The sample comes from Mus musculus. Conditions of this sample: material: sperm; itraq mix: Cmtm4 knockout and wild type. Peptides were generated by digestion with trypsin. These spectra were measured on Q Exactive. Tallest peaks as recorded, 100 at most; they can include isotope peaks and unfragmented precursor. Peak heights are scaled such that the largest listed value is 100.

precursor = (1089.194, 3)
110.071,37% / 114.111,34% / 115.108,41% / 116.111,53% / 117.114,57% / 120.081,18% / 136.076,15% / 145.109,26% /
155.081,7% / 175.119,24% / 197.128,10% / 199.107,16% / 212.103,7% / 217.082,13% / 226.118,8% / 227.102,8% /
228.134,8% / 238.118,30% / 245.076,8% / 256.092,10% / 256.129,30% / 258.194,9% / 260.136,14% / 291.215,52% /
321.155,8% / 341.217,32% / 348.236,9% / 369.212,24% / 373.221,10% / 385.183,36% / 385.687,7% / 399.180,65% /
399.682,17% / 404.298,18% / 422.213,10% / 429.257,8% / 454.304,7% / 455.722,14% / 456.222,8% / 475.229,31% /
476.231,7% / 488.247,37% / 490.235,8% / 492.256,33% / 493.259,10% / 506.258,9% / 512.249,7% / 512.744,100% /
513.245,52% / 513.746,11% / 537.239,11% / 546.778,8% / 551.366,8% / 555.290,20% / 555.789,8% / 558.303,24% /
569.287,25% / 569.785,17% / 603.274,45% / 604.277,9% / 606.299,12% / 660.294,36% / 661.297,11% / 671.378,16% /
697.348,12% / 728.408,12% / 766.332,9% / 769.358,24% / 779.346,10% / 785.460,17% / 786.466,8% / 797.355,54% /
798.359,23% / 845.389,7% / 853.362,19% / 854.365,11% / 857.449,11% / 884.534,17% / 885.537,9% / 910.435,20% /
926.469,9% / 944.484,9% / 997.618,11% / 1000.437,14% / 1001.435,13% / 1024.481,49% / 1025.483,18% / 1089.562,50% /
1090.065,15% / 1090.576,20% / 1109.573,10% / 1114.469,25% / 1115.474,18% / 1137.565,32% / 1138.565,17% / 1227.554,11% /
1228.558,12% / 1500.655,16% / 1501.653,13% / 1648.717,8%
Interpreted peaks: 110.071 is Imm-H | 114.111 is reporter ion | 115.108 is reporter ion | 116.111 is reporter ion | 117.114 is reporter ion | 120.081 is Imm-F | 136.076 is Imm-Y | 145.109 is intact tag | 155.081 is internal PG | 175.119 is y1+ | 199.107 is internal PT | 212.103 is internal NP | 217.082 is internal SE | 228.134 is internal IN | 238.118 is y4-NH3++ | 256.129 is internal PTG | 260.136 is b1+ | 321.155 is y2-NH3+ | 341.217 is internal INI | 369.212 is internal IPTG | 373.221 is b2+ | 399.180 is b6++ | 399.682 is b6++ M+1 | 422.213 is internal GHIN | 455.722 is b7++ | 456.222 is b7++ M+1 | 475.229 is y4-NH3+ | 476.231 is y4-NH3+ M+1 | 488.247 is b3+ | 492.256 is y4+ | 493.259 is y4+ M+1 | 512.744 is b8++ | 513.245 is b8++ M+1 | 513.746 is b8++ M+2 | 569.287 is b9++ | 569.785 is b9++ M+1 | 603.274 is b4+ | 604.277 is b4+ M+1 | 606.299 is y5+ | 660.294 is b5+ | 661.297 is b5+ M+1 | 766.332 is y6+ | 769.358 is a6+ | 779.346 is b6-H2O+ | 797.355 is b6+ | 798.359 is b6+ M+1 | 853.362 is y7+ | 854.365 is y7+ M+1 | 910.435 is b7+ | 1000.437 is y8+ | 1001.435 is y8+ M+1 | 1024.481 is b8+ | 1025.483 is b8+ M+1 | 1109.573 is a9+ | 1114.469 is y9+ | 1115.474 is y9+ M+1 | 1137.565 is b9+ | 1138.565 is b9+ M+1 | 1227.554 is y10+ | 1228.558 is y10+ M+1 | 1500.655 is y13+ | 1501.653 is y13+ M+1
Candidate peptides:
1. [iTRAQ4plex]-DLDN[Deamidated]GHINIPTGILFGSEINFSC[Carbamidomethyl]NPGYR (confident, 99%)
Modified residues: an iTRAQ 4-plex tag on the N-terminus, deamidation on N4 and carbamidomethylation on C23
Elemental formula: C141[13C]3H217N38[15N]O46S
Calculated mass: 3264.5632 Da
Bonds covered: 18 of 27
Precursor neutral mass: 3264.560 Da
Order not fixed by the main ion series: P10-F15, G16-E18, P25-Y27